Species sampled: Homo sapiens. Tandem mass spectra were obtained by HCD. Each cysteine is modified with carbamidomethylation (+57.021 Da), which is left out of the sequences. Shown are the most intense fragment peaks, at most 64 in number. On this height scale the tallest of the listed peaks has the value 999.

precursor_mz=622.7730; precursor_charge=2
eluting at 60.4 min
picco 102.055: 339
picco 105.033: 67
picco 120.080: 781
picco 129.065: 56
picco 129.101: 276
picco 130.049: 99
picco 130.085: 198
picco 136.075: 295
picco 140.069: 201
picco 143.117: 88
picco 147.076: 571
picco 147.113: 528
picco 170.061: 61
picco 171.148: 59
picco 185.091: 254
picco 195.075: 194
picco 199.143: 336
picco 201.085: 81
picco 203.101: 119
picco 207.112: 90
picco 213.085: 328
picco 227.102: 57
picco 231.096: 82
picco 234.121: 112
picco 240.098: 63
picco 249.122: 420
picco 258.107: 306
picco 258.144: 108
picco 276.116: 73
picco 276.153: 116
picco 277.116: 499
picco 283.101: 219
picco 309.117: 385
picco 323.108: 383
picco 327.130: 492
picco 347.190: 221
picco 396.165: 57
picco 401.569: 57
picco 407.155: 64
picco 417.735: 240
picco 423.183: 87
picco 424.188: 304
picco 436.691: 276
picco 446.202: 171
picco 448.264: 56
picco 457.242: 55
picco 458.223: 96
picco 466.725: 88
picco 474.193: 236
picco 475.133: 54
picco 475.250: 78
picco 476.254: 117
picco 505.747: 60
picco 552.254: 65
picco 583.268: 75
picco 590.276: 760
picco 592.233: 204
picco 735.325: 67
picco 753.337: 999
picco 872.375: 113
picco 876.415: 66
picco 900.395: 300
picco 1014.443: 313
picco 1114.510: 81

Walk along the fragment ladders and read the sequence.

For the precursor at m/z 622.7730 in charge state 2+, the neutral mass is 1243.531 Da.

y ions in order from the C-terminus, measured from water plus a proton (19.018):
y1 147.113: +128.095 = K
y2 276.153: +129.040 = E
y3 347.190: +71.037 = A
y4 475.250: +128.060 = Q
y5 590.276: +115.026 = D
y6 753.337: +163.061 = Y
y7 900.395: +147.058 = F
y8 1014.443: +114.048 = N
MH+ exceeds the last y ion by 230.10, corresponding to tentatively E + T, or M + V, order unknown

Reading, N- to C-terminus: [gap 230.10]NFYDQAEK (unresolved stretches are given as masses).

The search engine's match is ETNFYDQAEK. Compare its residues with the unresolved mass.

The gap of 230.10 is ET, calculated 230.090.
Its calculated mass is 1243.536 Da, and the precursor gives 1243.531.

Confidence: secure
Interpreted peaks: 753.337 = y6, 120.080 = F immonium, 590.276 = y5, 147.113 = y1, 327.130 = b3-H2O, 102.055 = a1, 213.085 = b2-H2O, 1014.443 = y8, 900.395 = y7, 136.075 = Y immonium, 129.101 = y1-H2O, 474.193 = b4-H2O, 347.190 = y3, 130.085 = y1-NH3, 203.101 = a2, 276.153 = y2, 258.144 = y2-H2O, 458.223 = y4-NH3, 231.096 = b2, 201.085 = int AE, 475.250 = y4, 735.325 = y6-H2O, 407.155 = int YDQ, 457.242 = y4-H2O